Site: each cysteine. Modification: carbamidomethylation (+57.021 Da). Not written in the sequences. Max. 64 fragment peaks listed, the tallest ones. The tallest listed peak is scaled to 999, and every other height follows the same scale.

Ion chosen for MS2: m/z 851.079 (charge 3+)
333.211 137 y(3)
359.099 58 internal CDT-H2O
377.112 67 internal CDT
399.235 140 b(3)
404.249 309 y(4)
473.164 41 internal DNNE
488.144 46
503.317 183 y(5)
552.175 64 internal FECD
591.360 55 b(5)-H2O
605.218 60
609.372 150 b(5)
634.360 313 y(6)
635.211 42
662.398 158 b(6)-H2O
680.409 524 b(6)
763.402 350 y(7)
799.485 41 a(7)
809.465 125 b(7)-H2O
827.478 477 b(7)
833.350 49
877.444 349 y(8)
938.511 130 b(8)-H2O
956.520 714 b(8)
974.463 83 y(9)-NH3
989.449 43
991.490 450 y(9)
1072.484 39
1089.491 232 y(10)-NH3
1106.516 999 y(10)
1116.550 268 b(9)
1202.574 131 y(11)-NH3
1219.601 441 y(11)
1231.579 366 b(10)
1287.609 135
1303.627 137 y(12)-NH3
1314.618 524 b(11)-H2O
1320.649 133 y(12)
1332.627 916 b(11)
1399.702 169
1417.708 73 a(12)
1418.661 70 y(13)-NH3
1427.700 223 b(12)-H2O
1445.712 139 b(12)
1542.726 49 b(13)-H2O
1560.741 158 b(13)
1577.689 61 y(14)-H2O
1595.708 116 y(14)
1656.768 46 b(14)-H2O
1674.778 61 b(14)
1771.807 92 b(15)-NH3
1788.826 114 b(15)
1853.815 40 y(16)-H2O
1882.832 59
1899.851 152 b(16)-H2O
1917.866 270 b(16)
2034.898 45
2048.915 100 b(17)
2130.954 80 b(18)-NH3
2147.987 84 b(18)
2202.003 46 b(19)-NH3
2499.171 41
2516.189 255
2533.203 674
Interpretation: EIRPLAFECDTLDNNEMVASVK [99%]
PTMs: only the fixed ones | Intensity explained: 87% | Bonds covered: 16 of 21 | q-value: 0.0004 | Precursor neutral mass: 2550.215 Da

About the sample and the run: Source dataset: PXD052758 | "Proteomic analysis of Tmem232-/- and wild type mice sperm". Derived from Mus musculus. Sample details: material: sperm from caudal epididymis; time: 8 weeks old; multiplexed genotypes: Tmem232 knockout and wild type. Proteins were digested with trypsin. MS instrument: timsTOF Pro. Peaks come from MaxQuant's processed lists, in which most multiply charged fragments are given as 1+.